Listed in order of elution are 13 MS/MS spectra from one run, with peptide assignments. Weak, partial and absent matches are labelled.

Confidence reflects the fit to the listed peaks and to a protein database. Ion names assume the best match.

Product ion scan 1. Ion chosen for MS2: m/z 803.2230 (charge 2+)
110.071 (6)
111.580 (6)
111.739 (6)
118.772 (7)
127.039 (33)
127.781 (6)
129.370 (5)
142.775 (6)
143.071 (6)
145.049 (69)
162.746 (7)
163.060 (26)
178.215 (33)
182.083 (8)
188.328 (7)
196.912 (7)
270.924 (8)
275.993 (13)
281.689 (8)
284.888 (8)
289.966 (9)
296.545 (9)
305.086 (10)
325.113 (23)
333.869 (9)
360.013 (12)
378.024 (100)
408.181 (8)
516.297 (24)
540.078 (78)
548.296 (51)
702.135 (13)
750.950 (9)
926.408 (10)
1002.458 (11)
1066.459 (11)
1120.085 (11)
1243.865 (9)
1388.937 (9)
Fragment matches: no ion series assigned
Candidate sequences: unknown

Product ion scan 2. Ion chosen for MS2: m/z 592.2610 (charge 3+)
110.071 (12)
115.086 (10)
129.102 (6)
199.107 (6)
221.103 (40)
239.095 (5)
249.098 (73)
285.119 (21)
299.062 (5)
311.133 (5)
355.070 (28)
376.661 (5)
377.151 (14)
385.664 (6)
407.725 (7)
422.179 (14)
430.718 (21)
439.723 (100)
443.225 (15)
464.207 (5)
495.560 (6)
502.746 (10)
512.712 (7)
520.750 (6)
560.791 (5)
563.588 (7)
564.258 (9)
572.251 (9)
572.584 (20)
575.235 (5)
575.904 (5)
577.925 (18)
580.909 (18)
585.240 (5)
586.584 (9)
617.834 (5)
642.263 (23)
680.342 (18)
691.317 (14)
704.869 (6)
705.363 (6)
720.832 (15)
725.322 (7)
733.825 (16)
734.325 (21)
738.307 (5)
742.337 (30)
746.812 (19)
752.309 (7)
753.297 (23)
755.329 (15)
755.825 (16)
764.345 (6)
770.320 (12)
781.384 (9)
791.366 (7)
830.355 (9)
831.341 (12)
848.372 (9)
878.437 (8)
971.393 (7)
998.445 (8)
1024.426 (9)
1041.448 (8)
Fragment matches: no ion series assigned
Candidate sequences: unknown

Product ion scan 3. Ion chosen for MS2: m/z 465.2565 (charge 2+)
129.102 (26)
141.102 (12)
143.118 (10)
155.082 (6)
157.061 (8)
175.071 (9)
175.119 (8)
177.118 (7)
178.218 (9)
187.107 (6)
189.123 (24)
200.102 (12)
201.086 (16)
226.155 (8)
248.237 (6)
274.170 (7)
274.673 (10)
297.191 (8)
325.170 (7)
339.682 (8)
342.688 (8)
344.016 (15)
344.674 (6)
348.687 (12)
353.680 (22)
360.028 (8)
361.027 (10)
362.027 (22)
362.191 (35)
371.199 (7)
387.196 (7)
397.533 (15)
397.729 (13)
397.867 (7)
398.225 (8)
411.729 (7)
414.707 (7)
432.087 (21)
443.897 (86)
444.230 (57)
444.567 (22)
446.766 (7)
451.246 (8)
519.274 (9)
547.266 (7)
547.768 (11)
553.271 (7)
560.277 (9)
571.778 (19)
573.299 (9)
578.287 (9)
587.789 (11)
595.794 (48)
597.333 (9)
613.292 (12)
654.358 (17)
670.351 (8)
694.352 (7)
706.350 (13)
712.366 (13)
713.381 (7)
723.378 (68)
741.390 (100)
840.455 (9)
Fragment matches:
189.123 → y2
297.191 → b3
597.333 → b6
654.358 → b7
741.390 → b8
371.199 → b8^2+
840.455 → b9
723.378 → b8-H2O
362.191 → b8-H2O^2+
411.729 → b9-H2O^2+
141.102 → a2
Candidate sequences:
* APKSVNGSVA 0.85
Mass error: +0.7 ppm
Cleavages seen: 5 of 9
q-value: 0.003
Order not fixed by the main ion series: A1-K3, S4-N6

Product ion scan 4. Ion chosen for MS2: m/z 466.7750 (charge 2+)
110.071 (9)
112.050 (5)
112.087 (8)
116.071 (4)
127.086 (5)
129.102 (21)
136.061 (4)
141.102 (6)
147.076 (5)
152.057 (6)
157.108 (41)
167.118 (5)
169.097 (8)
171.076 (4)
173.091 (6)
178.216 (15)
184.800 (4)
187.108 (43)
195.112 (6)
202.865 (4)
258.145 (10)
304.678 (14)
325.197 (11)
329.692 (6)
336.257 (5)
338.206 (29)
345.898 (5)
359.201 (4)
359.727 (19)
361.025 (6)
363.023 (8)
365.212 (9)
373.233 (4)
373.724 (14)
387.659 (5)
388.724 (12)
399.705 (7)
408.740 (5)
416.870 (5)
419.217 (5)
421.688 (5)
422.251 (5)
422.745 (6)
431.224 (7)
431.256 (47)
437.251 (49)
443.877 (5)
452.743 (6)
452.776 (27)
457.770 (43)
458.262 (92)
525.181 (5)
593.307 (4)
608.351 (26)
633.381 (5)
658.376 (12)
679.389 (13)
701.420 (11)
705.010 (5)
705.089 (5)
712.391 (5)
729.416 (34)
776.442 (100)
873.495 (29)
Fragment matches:
187.108 → y2
258.145 → y3
608.351 → y6
304.678 → y6^2+
679.389 → y7
776.442 → y8
388.724 → y8^2+
325.197 → b3
422.251 → b4
338.206 → b6^2+
373.724 → b7^2+
169.097 → y2-H2O
658.376 → b6-NH3
329.692 → b6-NH3^2+
729.416 → b7-NH3
365.212 → b7-NH3^2+
457.770 → prec-H2O^2+
458.262 → prec-NH3^2+
167.118 → PP-CO internal
195.112 → PP internal
112.087 → Imm-R-NH3
Candidate sequences:
* RPAPPRAPA 0.99
Mass error: +0.3 ppm
Cleavages seen: 6 of 8
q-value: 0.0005
Order not fixed by the main ion series: P5-R6, P8-A9

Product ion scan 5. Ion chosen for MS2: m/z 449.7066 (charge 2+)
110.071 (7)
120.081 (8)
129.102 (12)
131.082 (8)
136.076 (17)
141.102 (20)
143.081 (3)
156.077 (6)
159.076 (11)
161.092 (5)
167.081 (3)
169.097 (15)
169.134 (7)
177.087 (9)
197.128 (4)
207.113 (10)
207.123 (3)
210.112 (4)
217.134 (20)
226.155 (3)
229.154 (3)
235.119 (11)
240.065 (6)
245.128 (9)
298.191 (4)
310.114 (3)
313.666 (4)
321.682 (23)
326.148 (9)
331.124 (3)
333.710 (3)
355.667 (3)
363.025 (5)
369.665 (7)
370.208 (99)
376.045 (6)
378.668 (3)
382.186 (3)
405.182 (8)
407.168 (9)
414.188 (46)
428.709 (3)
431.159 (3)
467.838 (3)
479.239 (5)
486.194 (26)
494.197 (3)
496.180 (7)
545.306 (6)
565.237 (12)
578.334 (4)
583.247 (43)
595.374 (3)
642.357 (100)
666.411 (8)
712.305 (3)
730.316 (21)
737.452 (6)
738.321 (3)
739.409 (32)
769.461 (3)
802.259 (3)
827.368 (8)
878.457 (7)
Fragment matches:
177.087 → y2
486.194 → y5
583.247 → y6
730.316 → y7
827.368 → y8
414.188 → y8^2+
169.097 → b2
405.182 → b8^2+
159.076 → y2-H2O
331.124 → y4-H2O
565.237 → y6-H2O
712.305 → y7-H2O
141.102 → a2
310.114 → HGD internal
382.186 → FPH internal
407.168 → PHGD internal
479.239 → PFPH internal
494.197 → PHGDS internal
110.071 → Imm-H
120.081 → Imm-F
Candidate sequences:
* APFPHGDSA 0.99
Mass error: +0.6 ppm
Cleavages seen: 6 of 8
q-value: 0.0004
Order not fixed by the main ion series: H5-D7

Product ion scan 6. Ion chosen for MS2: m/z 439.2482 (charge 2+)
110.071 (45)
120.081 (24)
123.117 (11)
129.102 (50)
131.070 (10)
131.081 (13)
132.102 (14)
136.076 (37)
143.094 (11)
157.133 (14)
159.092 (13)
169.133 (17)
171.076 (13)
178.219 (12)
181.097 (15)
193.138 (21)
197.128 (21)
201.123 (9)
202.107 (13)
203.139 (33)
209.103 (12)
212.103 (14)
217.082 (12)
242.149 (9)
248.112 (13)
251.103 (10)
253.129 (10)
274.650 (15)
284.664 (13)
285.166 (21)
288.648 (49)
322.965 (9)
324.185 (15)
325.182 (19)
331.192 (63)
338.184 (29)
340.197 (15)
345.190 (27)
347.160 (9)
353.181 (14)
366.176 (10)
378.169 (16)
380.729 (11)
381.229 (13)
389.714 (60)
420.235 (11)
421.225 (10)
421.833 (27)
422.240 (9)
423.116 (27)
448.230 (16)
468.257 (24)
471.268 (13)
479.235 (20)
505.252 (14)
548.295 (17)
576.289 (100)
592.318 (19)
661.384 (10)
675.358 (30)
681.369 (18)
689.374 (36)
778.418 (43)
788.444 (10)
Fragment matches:
203.139 → y2
468.257 → y5
681.369 → y7
778.418 → y8
389.714 → y8^2+
197.128 → b2
675.358 → b7
338.184 → b7^2+
788.444 → b8
169.133 → a2
242.149 → GAL internal
448.230 → PNVH internal
505.252 → PNVHG internal
576.289 → PNVHGA internal
110.071 → Imm-H
Candidate sequences:
* VPNVHGALA 0.99
Mass error: +0.1 ppm
Cleavages seen: 5 of 8
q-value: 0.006
Order not fixed by the main ion series: N3-V4, H5-A7

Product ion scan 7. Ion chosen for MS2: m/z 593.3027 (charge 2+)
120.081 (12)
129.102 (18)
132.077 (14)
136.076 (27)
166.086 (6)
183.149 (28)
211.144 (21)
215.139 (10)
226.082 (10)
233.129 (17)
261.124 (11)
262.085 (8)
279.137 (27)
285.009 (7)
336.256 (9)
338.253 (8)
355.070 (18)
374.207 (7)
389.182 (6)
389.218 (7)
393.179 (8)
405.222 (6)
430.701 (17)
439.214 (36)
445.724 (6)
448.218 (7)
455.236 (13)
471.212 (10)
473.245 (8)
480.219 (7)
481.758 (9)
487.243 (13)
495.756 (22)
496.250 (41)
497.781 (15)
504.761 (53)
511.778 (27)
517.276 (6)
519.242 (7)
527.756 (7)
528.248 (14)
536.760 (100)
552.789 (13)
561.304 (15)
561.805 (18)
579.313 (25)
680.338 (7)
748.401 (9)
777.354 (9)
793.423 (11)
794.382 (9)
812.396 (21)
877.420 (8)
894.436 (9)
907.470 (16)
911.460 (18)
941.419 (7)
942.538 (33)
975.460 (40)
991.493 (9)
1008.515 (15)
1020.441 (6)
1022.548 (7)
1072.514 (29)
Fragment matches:
279.137 → y2
393.179 → y3
812.396 → y6
975.460 → y7
1072.514 → y8
536.760 → y8^2+
211.144 → b2
374.207 → b3
793.423 → b6
907.470 → b7
527.756 → b8^2+
215.139 → y2-CH4SO
748.401 → y6-CH4SO
911.460 → y7-CH4SO
1008.515 → y8-CH4SO
504.761 → y8-CH4SO^2+
528.248 → y8-NH3^2+
445.724 → b7-NH3^2+
519.242 → b8-NH3^2+
183.149 → a2
561.304 → prec-CH4SO^2+
389.218 → PYK internal
517.276 → PYKQ internal
680.338 → PYKQY internal
794.382 → PYKQYN internal
136.076 → Imm-Y
561.805 → prec-CH4SO^2+ 13C
Candidate sequences:
* LPYKQYNM[Oxidation]L 0.99
Mass error: +0.7 ppm
Cleavages seen: 6 of 8
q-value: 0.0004
Order not fixed by the main ion series: K4-Y6

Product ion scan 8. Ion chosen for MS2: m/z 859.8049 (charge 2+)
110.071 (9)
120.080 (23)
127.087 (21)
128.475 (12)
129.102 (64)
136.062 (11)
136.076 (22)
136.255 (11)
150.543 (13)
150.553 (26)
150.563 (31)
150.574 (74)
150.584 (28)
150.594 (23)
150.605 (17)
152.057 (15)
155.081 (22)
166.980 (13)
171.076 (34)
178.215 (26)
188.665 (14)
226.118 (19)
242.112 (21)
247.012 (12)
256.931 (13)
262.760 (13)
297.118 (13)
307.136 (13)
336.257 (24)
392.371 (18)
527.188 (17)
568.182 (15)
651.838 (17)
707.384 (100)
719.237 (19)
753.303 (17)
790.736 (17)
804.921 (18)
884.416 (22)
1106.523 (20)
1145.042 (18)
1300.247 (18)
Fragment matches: no ion series assigned
Candidate sequences: none found

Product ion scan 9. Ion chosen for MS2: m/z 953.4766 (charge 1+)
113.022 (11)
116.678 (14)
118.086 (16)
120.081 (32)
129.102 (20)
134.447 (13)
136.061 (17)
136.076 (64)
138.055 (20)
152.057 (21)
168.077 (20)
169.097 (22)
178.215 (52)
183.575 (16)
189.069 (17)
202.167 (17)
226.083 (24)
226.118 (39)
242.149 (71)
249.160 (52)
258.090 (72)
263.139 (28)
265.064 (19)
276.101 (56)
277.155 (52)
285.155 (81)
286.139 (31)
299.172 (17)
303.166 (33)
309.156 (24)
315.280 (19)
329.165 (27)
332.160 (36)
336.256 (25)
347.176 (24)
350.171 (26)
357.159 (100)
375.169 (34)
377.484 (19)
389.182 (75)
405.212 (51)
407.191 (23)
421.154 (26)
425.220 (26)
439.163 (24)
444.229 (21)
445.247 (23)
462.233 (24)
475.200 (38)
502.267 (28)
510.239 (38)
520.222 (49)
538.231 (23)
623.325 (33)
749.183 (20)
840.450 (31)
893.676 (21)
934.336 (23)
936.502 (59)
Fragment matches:
118.086 → y1
303.166 → y3
189.069 → b2
276.101 → b3
375.169 → b4
538.231 → b5
285.155 → y3-H2O
357.159 → b4-H2O
520.222 → b5-H2O
347.176 → a4
510.239 → a5
299.172 → IQG internal
332.160 → SVY-H2O internal
350.171 → SVY internal
405.212 → YIQ internal
462.233 → YIQG internal
136.076 → Imm-Y
Candidate sequences:
* GMSVYIQGV 0.98
Mass error: +0.5 ppm
Cleavages seen: 6 of 8
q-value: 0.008
Order not fixed by the main ion series: G1-M2, Q7-G8

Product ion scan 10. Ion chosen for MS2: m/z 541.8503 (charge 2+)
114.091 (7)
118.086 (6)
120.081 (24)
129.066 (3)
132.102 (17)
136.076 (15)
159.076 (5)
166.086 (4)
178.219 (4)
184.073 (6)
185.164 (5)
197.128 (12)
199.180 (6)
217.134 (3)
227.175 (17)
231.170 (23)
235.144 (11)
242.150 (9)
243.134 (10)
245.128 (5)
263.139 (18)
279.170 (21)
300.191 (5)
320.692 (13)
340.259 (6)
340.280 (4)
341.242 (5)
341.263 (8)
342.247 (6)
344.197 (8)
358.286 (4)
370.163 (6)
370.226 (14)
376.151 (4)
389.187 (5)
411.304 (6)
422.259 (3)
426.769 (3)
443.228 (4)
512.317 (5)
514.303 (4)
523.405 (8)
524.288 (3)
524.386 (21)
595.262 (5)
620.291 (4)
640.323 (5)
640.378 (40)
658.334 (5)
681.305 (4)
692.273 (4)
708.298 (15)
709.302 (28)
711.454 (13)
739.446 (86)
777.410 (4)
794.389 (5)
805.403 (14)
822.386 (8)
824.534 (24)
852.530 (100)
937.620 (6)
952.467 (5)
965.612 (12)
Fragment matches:
118.086 → y1
231.170 → y2
227.175 → b2
512.317 → b4
739.446 → b6
370.226 → b6^2+
852.530 → b7
426.769 → b7^2+
965.612 → b8
199.180 → a2
711.454 → a6
824.534 → a7
937.620 → a8
340.259 → LLL internal
Candidate sequences:
* ILRENLLLV 0.90
Mass error: +0.1 ppm
Cleavages seen: 5 of 8
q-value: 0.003
Order not fixed by the main ion series: R3-E4, N5-L6

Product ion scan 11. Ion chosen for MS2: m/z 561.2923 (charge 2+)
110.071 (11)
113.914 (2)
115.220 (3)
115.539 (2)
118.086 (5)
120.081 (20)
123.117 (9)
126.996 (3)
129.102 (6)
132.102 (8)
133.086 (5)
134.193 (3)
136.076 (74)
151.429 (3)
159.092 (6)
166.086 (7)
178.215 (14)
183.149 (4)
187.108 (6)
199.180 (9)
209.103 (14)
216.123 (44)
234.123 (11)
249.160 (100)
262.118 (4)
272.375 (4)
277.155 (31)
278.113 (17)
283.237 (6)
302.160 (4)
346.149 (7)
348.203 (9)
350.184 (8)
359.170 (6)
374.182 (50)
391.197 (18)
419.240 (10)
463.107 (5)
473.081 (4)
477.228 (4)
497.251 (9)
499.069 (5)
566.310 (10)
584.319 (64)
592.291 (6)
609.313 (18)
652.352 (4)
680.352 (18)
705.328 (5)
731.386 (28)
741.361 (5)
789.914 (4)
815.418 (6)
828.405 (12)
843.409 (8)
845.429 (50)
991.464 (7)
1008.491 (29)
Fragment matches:
166.086 → y1
374.182 → y3
584.319 → y5
731.386 → y6
845.429 → y7
1008.491 → y8
277.155 → b2
391.197 → b3
828.405 → y7-NH3
991.464 → y8-NH3
249.160 → a2
209.103 → HA internal
234.123 → NF-CO internal
262.118 → NF internal
278.113 → YN internal
348.203 → PIH internal
359.170 → NFP internal
419.240 → PIHA internal
110.071 → Imm-H
120.081 → Imm-F
136.076 → Imm-Y
Candidate sequences:
* IYNFPIHAF 0.99
Mass error: -0.5 ppm
Cleavages seen: 6 of 8
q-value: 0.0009
Order not fixed by the main ion series: P5-I6, H7-A8

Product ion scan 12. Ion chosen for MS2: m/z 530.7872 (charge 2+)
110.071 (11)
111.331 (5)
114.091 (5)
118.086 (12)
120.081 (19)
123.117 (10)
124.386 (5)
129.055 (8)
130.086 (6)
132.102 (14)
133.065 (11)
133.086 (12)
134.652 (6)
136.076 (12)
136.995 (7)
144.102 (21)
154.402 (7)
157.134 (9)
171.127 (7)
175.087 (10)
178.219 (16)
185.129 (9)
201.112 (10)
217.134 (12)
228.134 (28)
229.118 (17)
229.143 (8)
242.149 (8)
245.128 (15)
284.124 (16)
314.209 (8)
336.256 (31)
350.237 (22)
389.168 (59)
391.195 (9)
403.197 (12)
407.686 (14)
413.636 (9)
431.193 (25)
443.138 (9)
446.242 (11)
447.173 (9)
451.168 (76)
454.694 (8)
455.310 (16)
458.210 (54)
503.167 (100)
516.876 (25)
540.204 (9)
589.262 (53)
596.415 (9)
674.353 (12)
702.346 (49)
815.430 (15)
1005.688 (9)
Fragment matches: no ion series assigned
Candidate sequences: none found

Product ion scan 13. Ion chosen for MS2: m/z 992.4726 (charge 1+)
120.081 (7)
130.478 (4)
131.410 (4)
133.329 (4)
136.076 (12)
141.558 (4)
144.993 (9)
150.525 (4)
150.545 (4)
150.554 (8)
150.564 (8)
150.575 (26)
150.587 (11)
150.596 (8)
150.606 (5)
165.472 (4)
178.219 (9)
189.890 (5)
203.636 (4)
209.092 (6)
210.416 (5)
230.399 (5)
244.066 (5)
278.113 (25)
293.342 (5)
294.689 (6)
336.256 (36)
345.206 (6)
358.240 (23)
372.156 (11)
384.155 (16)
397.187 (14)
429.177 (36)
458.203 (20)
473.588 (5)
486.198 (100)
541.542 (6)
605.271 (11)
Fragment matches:
209.092 → b2
372.156 → b3
429.177 → b4
486.198 → b5
458.203 → a5
278.113 → YGG internal
120.081 → Imm-F
136.076 → Imm-Y
Candidate sequences:
* [Gln->pyro-Glu]-QPYGGFLDI 0.95
Mass error: +0.2 ppm
Cleavages seen: 4 of 8
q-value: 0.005
Order not fixed by the main ion series: Q1-P2, F6-I9

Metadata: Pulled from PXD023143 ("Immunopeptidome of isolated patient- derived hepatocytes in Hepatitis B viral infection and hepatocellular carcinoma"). Taxonomy: Homo sapiens. A protease was not used on the sample before the peptides were measured. How were the spectra acquired? On Orbitrap Fusion Lumos, using HCD.